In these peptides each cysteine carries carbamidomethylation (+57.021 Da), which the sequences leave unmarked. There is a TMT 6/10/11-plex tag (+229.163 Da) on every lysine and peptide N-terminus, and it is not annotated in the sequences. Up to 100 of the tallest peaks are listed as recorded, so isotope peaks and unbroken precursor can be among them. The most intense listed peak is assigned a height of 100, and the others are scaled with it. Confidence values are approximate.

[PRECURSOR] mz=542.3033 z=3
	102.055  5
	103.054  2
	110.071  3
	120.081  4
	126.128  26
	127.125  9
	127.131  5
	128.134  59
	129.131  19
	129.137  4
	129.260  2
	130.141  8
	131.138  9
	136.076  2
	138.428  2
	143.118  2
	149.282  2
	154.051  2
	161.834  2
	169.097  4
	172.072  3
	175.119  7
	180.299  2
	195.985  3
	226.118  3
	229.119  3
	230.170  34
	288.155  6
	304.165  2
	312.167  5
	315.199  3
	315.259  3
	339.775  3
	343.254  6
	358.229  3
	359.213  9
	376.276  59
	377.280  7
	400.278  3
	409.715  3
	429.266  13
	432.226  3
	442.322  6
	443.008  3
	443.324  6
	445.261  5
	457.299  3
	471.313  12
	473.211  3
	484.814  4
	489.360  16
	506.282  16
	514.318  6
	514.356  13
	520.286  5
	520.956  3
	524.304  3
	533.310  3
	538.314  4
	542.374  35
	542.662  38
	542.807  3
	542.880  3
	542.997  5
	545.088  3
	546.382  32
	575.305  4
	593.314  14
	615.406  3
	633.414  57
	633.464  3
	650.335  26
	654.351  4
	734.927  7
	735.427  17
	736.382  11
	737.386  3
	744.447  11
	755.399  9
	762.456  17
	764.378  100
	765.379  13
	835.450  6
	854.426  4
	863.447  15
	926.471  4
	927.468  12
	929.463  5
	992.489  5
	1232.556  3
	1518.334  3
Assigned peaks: y1 +K at 376.276; y2 +L at 489.360; y3 +G at 546.382; y4 +S at 633.414; y5 +E at 762.456; b1 +E at 359.213; b2 +F at 506.282; b3 +S at 593.314; b4 +G at 650.335; b5 +N at 764.378; b6 +V at 863.447; b7 +E at 992.489; y4-H2O at 615.406; y5-H2O at 744.447; b3-H2O at 575.305; a5 at 736.382; a6 at 835.450; int. GN at 172.072; int. VE at 229.119; Imm-E at 102.055; Imm-F at 120.081; tag ion at 230.170; reporter at 126.128; reporter at 127.125; reporter at 127.131; reporter at 128.134; reporter at 129.131; reporter at 129.137; reporter at 130.141; reporter at 131.138; y1 13C at 377.280; a5 13C at 737.386; b5 13C at 765.379
Candidate peptides:
1) EFSGNVESGLK: secure, 99%
Mods: only the fixed ones
Chemical formula: C66[13C]8H119N15[15N]2O23
Monoisotopic mass: 1623.8874 Da
Error: +0.4 ppm
Explained intensity: 65%
Species: Felis catus
Measured neutral mass: 1623.888 Da
Order not shown by the fragments: none

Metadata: The sample is from Felis catus. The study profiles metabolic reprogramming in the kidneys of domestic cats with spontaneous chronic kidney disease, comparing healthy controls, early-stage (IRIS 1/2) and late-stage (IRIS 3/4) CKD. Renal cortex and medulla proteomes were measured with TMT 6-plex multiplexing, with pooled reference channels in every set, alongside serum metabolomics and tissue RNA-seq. Digest: trypsin. Instrument of acquisition: Orbitrap Fusion Lumos.